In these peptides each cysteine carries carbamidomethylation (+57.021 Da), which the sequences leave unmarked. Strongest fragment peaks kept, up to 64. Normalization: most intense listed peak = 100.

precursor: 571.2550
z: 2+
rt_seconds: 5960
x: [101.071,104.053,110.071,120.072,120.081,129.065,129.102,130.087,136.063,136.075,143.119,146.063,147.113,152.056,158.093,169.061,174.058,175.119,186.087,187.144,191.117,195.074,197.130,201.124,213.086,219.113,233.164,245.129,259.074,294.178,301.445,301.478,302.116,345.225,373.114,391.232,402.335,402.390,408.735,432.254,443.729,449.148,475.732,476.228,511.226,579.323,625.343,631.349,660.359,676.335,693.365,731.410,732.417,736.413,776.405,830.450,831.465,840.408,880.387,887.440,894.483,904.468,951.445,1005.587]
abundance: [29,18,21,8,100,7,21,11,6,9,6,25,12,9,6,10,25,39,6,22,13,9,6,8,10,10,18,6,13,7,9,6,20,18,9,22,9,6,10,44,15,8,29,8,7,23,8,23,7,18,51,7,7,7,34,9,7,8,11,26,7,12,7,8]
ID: [+42.0106]-MQM[+15.9949]NFSGLR [90%]
Modifications: acetylation on the N-terminus and oxidation on M3 | Precursor mass error: -8.9 ppm | Matched intensity: 51% | Bond coverage: 7 of 8 | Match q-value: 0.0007 | Residues whose order the peaks leave open: G7-L8
Fragment ions: 101.071 (Imm-Q), 104.053 (Imm-M), 120.081 (Imm-F), 146.063 (a1), 158.093 (y1-NH3), 174.058 (b1), 175.119 (y1), 302.116 (b2), 345.225 (y3), 432.254 (y4), 449.148 (b3), 475.732 (y8-H2O^2), 476.228 (y8-NH3^2), 579.323 (y5), 676.335 (y6-NH3), 693.365 (y6), 776.405 (y7-CH4SO), 840.408 (y7), 951.445 (y8-NH3)

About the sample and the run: The material is from Sus scrofa domesticus. Cleavage enzyme: trypsin. Peptides were fragmented with HCD and the spectra were recorded on Q Exactive HF.